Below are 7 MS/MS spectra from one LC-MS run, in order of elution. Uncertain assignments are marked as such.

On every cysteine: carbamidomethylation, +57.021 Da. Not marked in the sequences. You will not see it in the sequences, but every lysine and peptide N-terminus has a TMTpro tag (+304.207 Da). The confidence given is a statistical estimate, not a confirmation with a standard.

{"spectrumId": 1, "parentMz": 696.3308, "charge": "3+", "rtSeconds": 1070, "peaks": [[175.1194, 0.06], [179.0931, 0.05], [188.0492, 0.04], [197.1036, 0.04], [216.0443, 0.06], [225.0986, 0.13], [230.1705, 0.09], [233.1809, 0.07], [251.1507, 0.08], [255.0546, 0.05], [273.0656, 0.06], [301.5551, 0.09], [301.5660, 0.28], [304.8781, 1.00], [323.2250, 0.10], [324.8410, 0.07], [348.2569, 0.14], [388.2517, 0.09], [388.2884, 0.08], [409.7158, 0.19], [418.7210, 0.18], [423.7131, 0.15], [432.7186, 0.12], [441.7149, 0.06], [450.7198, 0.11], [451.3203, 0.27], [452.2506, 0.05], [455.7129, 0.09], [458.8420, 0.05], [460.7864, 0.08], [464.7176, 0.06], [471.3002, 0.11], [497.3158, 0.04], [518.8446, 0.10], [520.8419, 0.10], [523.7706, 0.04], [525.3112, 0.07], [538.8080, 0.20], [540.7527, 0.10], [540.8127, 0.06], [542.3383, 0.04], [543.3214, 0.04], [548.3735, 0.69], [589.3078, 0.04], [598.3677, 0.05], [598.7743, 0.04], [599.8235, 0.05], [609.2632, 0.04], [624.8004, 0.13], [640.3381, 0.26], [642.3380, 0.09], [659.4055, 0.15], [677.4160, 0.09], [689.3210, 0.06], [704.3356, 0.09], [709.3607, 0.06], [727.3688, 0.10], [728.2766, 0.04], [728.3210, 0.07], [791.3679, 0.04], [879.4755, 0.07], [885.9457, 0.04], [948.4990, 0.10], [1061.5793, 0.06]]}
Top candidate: M(+15.99)HDSHLS(+79.97)SDEPK
Confidence: 90%
Could also be: M(+15.99)HDSHLSS(+79.97)DEPK 5%
Same sequence; the site is what is uncertain.
PTMs: oxidation on M1 and phosphorylation on S7
Chemical formula: C72[13C]14H138N19[15N]4O32PS
Theoretical neutral mass: 2085.9688 Da
Mass error: +0.9 ppm
Protein: Excitatory amino acid transporter 2 (Slc1a2, P43006)
Order taken from the database: L6-S7, S8-D9
Fragment ions, taking the likeliest candidate: 451.3203 -> y1 | 452.2506 -> b1 | 455.7129 -> b5-H2O++ | 464.7176 -> b5++ | 525.3112 -> b2-CH4SO | 548.3735 -> y2 | 589.3078 -> b2 | 599.8235 -> y8-H3PO4++ | 640.3381 -> b3-CH4SO | 659.4055 -> y3-H2O | 677.4160 -> y3 | 704.3356 -> b3 | 727.3688 -> b4-CH4SO | 791.3679 -> b4 | 879.4755 -> y5 | 948.4990 -> y6-H3PO4 | 1061.5793 -> y7-H3PO4

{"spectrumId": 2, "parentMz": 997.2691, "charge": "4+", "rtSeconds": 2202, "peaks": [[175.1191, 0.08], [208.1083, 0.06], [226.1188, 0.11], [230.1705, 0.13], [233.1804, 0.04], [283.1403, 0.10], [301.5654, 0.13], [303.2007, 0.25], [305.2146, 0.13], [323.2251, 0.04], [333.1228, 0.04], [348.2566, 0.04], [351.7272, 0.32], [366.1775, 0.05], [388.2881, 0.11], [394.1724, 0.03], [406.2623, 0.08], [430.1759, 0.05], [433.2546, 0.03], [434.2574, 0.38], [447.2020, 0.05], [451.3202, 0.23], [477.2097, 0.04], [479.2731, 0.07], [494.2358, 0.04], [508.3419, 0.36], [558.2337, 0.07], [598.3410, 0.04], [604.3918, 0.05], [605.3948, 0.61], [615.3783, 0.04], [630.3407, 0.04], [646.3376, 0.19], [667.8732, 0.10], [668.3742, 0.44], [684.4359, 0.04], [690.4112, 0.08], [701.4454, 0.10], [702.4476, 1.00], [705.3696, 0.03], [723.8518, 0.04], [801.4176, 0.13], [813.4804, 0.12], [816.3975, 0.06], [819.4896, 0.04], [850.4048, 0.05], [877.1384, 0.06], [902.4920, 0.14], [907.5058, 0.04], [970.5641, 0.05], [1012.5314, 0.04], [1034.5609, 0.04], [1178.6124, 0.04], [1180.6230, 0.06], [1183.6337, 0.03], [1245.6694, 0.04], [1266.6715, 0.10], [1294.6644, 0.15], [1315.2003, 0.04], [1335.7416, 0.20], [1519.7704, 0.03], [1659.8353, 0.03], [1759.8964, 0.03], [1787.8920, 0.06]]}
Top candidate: EPDSSKT(+79.97)PPQRPPPQGGPGQPQGM(+15.99)QPPGK
Confidence: 65%
Could also be: EPDS(+79.97)SKTPPQRPPPQGGPGQPQGM(+15.99)QPPGK 15%; EPDSS(+79.97)KTPPQRPPPQGGPGQPQGM(+15.99)QPPGK 10%
Same sequence; the site is what is uncertain.
Protein: Synapsin-2 (Syn2, Q64332)
Fragment ions, taking the likeliest candidate: 226.1188 -> int PQ | 283.1403 -> int PQG | 303.2007 -> y3++ | 305.2146 -> intact tag | 333.1228 -> int QGM(+15.99) | 351.7272 -> y4++ | 406.2623 -> a1 | 430.1759 -> int PQGM(+15.99) | 434.2574 -> b1 | 451.3202 -> y1 | 479.2731 -> int PPQR | 494.2358 -> int PQGGPG | 508.3419 -> y2 | 558.2337 -> int PQGM(+15.99)Q | 598.3410 -> y9-CH4SO++ | 605.3948 -> y3 | 630.3407 -> y9++ | 646.3376 -> b3 | 668.3742 -> b7-H3PO4++ | 684.4359 -> y4-H2O | 702.4476 -> y4 | 813.4804 -> y5-NH3 | 907.5058 -> b11-H3PO4++ | 970.5641 -> y7-CH4SO | 1034.5609 -> y7 | 1315.2003 -> b20-H3PO4++ | 1335.7416 -> b7-H3PO4

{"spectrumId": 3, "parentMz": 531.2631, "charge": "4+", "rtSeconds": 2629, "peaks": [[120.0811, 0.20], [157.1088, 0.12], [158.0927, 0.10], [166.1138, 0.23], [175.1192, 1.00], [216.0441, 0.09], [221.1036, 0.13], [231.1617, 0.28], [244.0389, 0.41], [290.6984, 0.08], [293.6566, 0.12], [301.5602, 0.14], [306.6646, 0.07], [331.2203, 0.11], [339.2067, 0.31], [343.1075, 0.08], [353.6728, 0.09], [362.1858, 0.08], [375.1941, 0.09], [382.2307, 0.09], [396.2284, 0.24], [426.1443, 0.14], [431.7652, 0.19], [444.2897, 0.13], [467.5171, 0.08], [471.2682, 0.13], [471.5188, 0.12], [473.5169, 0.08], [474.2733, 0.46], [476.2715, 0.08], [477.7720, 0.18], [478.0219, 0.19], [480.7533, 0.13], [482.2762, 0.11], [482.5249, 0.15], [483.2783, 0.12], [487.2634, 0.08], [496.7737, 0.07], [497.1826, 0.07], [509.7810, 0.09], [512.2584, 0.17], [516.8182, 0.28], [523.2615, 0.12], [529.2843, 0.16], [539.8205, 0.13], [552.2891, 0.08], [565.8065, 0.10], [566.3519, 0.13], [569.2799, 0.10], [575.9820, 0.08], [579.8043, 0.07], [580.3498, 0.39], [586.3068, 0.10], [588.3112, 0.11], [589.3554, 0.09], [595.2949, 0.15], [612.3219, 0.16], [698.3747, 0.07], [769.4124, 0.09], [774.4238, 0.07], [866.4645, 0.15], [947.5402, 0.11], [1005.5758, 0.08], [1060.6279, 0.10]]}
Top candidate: RFS(+79.97)NVGLVHTS(+79.97)ERR
Confidence: 90%
Could also be: RFS(+79.97)NVGLVHT(+79.97)SERR 10%
Same sequence; the site is what is uncertain.
PTMs: phosphorylation on S3 and phosphorylation on S11
Chemical formula: C78[13C]7H143N27[15N]2O30P2
Theoretical neutral mass: 2121.0206 Da
Mass error: +1.2 ppm
Protein: SRC kinase signaling inhibitor 1 (Srcin1, Q9QWI6)
Order taken from the database: F2-G6, V8-E12
Fragment ions, taking the likeliest candidate: 120.0811 -> imm. F | 157.1088 -> y1-H2O | 158.0927 -> y1-NH3 | 166.1138 -> y2++ | 175.1192 -> y1 | 231.1617 -> b1++ | 331.2203 -> y2 | 339.2067 -> b3-H3PO4++ | 396.2284 -> b4-H3PO4++ | 474.2733 -> b6-H3PO4++ | 523.2615 -> b6++ | 529.2843 -> y4-H3PO4 | 579.8043 -> b7++ | 580.3498 -> b8-H3PO4++ | 866.4645 -> y7-H3PO4 | 947.5402 -> b6-H3PO4 | 1060.6279 -> b7-H3PO4

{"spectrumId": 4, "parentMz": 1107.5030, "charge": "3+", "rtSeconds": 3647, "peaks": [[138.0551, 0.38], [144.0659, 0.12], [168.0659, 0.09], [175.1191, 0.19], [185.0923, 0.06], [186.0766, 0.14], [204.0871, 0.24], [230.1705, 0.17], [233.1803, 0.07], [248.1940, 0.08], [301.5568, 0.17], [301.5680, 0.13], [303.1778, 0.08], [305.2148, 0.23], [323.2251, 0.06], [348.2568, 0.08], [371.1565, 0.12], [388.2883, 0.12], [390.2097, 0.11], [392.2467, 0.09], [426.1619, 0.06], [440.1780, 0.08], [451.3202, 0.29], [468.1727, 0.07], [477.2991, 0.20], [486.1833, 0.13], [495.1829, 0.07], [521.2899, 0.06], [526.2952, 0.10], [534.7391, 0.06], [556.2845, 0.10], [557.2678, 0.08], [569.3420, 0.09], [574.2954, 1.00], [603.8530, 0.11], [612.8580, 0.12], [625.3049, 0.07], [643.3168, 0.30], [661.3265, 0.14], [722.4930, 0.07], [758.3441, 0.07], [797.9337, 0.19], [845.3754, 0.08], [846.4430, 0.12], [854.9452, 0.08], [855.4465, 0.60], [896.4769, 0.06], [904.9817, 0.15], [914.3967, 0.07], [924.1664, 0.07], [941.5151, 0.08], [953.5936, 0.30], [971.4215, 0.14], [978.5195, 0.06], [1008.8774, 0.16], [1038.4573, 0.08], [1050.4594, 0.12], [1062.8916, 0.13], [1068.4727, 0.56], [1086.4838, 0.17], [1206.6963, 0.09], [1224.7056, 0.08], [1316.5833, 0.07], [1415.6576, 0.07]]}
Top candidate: SKEPSSPGTDDVFT(+79.97)PGSSDS(+79.97)PSSQR
Confidence: 85%
Could also be: SKEPSSPGTDDVFT(+79.97)PGSS(+79.97)DSPSSQR 10%
Same sequence; the site is what is uncertain.
PTMs: phosphorylation on T14 and phosphorylation on S20
Chemical formula: C120[13C]14H214N32[15N]4O57P2
Theoretical neutral mass: 3319.4780 Da
Mass error: +2.8 ppm
Protein: Sodium/hydrogen exchanger 1 (Slc9a1, Q61165)
Order taken from the database: K2-E3, P4-S5, P7-D10, T14-S20, P21-S22
Fragment ions, taking the likeliest candidate: 175.1191 -> y1 | 185.0923 -> int PS | 303.1778 -> y2 | 305.2148 -> intact tag | 371.1565 -> int PGTD | 390.2097 -> y3 | 392.2467 -> b1 | 477.2991 -> b3++ | 486.1833 -> int PGTDD | 556.2845 -> y5-H2O | 557.2678 -> y5-NH3 | 569.3420 -> b5++ | 574.2954 -> y5 | 603.8530 -> b6-H2O++ | 612.8580 -> b6++ | 643.3168 -> y6-H3PO4 | 758.3441 -> y7-H3PO4 | 797.9337 -> b10++ | 845.3754 -> y8-H3PO4 | 846.4430 -> b11-H2O++ | 855.4465 -> b11++ | 904.9817 -> b12++ | 953.5936 -> b3 | 978.5195 -> b13++ | 1086.4838 -> y11-H3PO4 | 1206.6963 -> b6-H2O | 1224.7056 -> b6

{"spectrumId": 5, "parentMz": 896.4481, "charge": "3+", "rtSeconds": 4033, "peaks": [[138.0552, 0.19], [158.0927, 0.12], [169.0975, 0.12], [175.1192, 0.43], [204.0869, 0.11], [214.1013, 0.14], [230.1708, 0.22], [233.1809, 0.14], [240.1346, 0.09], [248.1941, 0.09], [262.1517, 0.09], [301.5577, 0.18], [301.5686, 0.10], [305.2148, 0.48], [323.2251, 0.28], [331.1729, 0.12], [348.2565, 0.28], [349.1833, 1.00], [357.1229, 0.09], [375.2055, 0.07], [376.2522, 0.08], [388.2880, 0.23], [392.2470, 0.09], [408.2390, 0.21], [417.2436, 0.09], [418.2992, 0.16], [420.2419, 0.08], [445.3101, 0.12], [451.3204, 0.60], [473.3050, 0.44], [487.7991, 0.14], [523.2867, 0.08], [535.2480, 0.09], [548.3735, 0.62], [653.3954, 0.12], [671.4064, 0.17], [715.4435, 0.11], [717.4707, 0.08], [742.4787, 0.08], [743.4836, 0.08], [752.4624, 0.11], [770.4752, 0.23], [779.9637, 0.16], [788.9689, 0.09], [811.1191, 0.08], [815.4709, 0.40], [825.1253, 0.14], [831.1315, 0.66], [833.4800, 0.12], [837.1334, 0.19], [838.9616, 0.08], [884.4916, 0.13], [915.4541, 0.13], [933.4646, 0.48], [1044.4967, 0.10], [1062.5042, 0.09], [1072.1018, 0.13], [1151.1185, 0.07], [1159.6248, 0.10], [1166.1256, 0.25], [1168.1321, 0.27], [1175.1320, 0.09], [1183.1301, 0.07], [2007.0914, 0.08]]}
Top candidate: LS(+79.97)RGDS(+79.97)LKEPTSIADSSR
Confidence: 80%
Could also be: nothing close
Fragment ions: 158.0927 -> y1-NH3 | 175.1192 -> y1 | 262.1517 -> y2 | 305.2148 -> intact tag | 331.1729 -> y3-H2O | 349.1833 -> y3 | 408.2390 -> b5-H3PO4++ | 418.2992 -> b1 | 535.2480 -> y5 | 815.4709 -> b5-H3PO4 | 838.9616 -> y13-H3PO4++ | 915.4541 -> y9-H2O | 933.4646 -> y9 | 1044.4967 -> y10-H2O | 1062.5042 -> y10

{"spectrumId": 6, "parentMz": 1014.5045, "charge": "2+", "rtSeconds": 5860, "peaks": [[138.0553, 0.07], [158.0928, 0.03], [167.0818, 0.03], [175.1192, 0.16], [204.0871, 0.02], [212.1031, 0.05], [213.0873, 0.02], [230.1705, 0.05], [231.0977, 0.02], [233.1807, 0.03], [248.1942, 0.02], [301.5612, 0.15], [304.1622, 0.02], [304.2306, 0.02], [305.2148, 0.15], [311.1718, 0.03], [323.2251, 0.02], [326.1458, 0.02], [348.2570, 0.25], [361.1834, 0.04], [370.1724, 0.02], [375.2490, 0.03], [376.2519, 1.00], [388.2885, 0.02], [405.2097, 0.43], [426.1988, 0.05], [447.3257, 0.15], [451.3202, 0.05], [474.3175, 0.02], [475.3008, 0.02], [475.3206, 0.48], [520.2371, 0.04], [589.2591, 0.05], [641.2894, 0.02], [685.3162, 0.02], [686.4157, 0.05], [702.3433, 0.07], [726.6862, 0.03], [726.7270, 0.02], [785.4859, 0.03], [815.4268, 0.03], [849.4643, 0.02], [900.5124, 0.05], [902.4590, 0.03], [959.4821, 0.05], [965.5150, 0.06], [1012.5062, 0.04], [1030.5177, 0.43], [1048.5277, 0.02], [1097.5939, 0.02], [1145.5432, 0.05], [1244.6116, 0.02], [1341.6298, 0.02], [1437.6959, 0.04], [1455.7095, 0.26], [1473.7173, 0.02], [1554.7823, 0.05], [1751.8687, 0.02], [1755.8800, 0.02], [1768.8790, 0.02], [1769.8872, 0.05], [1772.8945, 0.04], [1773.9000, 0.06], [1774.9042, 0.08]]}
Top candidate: AVPNVDAGSIIS(+79.97)DTER
Confidence: 98%
Could also be: nothing close
PTMs: phosphorylation on S12
Chemical formula: C76[13C]7H140N21[15N]2O33P
Theoretical neutral mass: 2026.9897 Da
Mass error: +2.3 ppm
Protein: Neurobeachin (Nbea, Q9EPN1)
Order taken from the database: P3-N4, A7-S12
Fragment ions: 158.0928 -> y1-NH3 | 175.1192 -> y1 | 212.1031 -> int PN | 213.0873 -> int TE-H2O | 231.0977 -> int TE | 304.1622 -> y2 | 305.2148 -> intact tag | 311.1718 -> int VPN | 348.2570 -> a1 | 376.2519 -> b1 | 405.2097 -> y3 | 426.1988 -> int PNVD | 447.3257 -> a2 | 475.3206 -> b2 | 520.2371 -> y4 | 589.2591 -> y5-H3PO4 | 686.4157 -> b4 | 702.3433 -> y6-H3PO4 | 785.4859 -> b5 | 815.4268 -> y7-H3PO4 | 900.5124 -> b6 | 902.4590 -> y8-H3PO4 | 959.4821 -> y9-H3PO4 | 965.5150 -> precursor-H3PO4++ | 1030.5177 -> y10-H3PO4 | 1097.5939 -> b9-H2O | 1145.5432 -> y11-H3PO4 | 1244.6116 -> y12-H3PO4 | 1455.7095 -> y14-H3PO4 | 1554.7823 -> y15-H3PO4

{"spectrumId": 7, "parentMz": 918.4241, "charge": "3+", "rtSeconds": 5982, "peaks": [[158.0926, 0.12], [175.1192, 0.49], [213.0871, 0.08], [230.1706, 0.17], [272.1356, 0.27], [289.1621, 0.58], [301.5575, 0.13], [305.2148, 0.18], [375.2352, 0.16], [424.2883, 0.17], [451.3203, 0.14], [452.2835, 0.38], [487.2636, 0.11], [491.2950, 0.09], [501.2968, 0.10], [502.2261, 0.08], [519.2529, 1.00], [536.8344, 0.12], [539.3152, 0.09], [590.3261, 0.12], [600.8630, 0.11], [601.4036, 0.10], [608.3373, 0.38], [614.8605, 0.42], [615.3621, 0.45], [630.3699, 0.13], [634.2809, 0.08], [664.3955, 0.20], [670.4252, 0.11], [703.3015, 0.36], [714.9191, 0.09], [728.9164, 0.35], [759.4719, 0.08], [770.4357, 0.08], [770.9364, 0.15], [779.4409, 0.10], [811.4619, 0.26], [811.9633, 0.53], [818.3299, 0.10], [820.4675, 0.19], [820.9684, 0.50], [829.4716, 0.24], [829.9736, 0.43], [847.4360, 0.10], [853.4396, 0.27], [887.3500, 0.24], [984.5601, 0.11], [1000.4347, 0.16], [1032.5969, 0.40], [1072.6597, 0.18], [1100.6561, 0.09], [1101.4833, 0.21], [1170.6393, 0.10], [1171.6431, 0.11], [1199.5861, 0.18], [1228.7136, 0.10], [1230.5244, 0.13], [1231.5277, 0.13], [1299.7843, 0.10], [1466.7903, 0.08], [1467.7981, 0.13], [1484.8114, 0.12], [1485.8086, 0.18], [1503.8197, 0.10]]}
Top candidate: WRPSIGVQVETIS(+79.97)DS(+79.97)DTENR
Confidence: 70%
Could also be: WRPSIGVQVET(+79.97)ISDS(+79.97)DTENR 30%
Same sequence; the site is what is uncertain.
Protein: Disks large-associated protein 3 (Dlgap3, Q6PFD5)
Fragment ions, taking the likeliest candidate: 158.0926 -> y1-NH3 | 175.1192 -> y1 | 272.1356 -> y2-NH3 | 289.1621 -> y2 | 305.2148 -> intact tag | 491.2950 -> b1 | 501.2968 -> b6++ | 502.2261 -> y4-NH3 | 519.2529 -> y4 | 614.8605 -> b8++ | 615.3621 -> b8++ 13C | 630.3699 -> b2-NH3 | 634.2809 -> y5 | 664.3955 -> b9++ | 703.3015 -> y6-H3PO4 | 728.9164 -> b10++ | 770.4357 -> b11-H2O++ | 770.9364 -> b11-H2O++ 13C | 779.4409 -> b11++ | 818.3299 -> y7-H3PO4 | 984.5601 -> b6-NH3 | 1072.6597 -> a7 | 1100.6561 -> b7 | 1228.7136 -> b8

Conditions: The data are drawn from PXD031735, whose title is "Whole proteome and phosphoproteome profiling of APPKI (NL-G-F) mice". Organism of origin: Mus musculus. Conditions of this sample: material: brain. The protease used was trypsin. The spectra come from Q Exactive HF, and fragmentation was by HCD.